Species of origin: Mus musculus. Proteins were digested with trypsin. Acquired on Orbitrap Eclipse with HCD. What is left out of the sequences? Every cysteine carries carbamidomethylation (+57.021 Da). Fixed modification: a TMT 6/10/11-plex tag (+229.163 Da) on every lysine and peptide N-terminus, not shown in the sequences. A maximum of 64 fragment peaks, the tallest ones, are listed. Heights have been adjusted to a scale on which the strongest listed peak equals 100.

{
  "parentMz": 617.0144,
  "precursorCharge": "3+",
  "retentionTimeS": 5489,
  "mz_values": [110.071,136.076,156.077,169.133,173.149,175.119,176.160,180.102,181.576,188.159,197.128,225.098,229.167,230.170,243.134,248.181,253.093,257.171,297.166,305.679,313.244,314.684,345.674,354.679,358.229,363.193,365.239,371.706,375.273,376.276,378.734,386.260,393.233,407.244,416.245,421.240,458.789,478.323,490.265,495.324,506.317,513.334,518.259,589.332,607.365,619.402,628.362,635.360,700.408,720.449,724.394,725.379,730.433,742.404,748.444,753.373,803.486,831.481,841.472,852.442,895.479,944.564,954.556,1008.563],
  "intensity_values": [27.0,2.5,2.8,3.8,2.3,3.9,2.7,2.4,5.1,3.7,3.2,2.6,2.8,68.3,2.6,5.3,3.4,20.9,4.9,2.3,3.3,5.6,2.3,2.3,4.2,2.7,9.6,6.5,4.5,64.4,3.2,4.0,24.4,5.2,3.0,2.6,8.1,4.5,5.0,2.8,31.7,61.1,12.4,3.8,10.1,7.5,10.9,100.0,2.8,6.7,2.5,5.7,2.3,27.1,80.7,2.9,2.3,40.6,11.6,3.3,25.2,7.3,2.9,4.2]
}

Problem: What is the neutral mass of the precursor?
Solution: In daltons, 1848.021, from (m/z − 1.00728) × 3.

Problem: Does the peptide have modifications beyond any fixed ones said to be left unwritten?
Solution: Yes, the peptide bears oxidation on M5.

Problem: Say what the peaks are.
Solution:
- 376.276: y1 +K
- 513.334: y2 +H
- 257.171: y2++
- 628.362: y3 +D
- 314.684: y3++
- 742.404: y4 +N
- 371.706: y4++
- 841.472: y5 +V
- 421.240: y5++
- 954.556: y6 +I
- 393.233: b1 +Y
- 506.317: b2 +L
- 635.360: b3 +E
- 748.444: b4 +L
- 895.479: b5 +M(ox)
- 1008.563: b6 +I
- 495.324: y2-H2O
- 305.679: y3-H2O++
- 724.394: y4-H2O
- 725.379: y4-NH3
- 363.193: y4-NH3++
- 730.433: b4-H2O
- 831.481: b5-CH4SO
- 944.564: b6-CH4SO
- 365.239: a1
- 478.323: a2
- 607.365: a3
- 720.449: a4
- 225.098: internal-DH-CO
- 243.134: internal-LE
- 253.093: internal-DH
- 110.071: imm H
- 136.076: imm Y
- 230.170: intact tag

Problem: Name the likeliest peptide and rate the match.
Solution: YLELM(ox)IVNDHK
Conf.: 0.99
Also possible: none found

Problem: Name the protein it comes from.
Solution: Disintegrin and metalloproteinase domain-containing protein 23 (Adam23, Q9R1V7), residues 297 to 307.

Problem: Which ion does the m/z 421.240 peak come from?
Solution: Peak m/z 421.240 -> y5++: the last 5 residues (VNDHK), charge 2+.

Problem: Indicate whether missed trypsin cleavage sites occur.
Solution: None were missed.